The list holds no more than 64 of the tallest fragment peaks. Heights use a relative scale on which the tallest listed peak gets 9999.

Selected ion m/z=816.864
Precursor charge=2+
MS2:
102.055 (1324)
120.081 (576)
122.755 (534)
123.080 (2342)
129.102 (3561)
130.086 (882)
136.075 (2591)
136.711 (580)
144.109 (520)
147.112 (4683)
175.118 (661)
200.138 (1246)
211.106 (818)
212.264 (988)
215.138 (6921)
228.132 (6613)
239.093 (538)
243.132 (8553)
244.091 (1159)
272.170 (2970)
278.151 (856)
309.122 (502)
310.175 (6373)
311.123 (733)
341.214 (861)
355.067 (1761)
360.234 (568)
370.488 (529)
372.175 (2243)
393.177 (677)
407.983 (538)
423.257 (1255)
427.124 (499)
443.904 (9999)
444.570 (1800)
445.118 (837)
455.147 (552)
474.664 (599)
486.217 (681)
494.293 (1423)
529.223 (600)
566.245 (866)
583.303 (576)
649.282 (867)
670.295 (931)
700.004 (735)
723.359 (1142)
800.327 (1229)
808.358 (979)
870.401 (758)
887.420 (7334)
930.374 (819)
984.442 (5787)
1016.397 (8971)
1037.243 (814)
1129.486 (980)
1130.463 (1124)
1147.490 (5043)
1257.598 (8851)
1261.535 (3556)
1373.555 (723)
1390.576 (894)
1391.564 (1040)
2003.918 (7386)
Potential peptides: {"LEENYNM(ox)NDALYK": 0.99}
Molecular formula: C70H105N17O26S
Cleavages seen: 10 of 12
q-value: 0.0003
Measured neutral mass: 1631.713 Da
Stretches of unproven order: L1-E2, N8-D9
Fragment matches:
y(1) 147.112
y(2) 310.175
y(3) 423.257
y(4) 494.293
y(6) 723.359
y(7) 870.401
y(8) 984.442
y(9) 1147.490
y(10) 1261.535
y(11) 1390.576
b(2) 243.132
b(3) 372.175
b(4) 486.217
b(5) 649.282
y(1)-H2O 129.102
y(1)-NH3 130.086
y(9)-H2O 1129.486
y(9)-NH3 1130.463
y(11)-NH3 1373.555
a(2) 215.138
precursor-NH3^2 808.358
EN internal 244.091
imm(E) 102.055
imm(Y) 136.075

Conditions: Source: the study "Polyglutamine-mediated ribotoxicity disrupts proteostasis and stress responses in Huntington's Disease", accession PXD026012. Species in the dataset: Homo sapiens and Mus musculus. Experimental condition: method: HCD, Orbitrap MS/MS peak list (MaxQuant). The digest was prepared with trypsin. Fragments with a clear isotope pattern were recalculated as singly charged ions.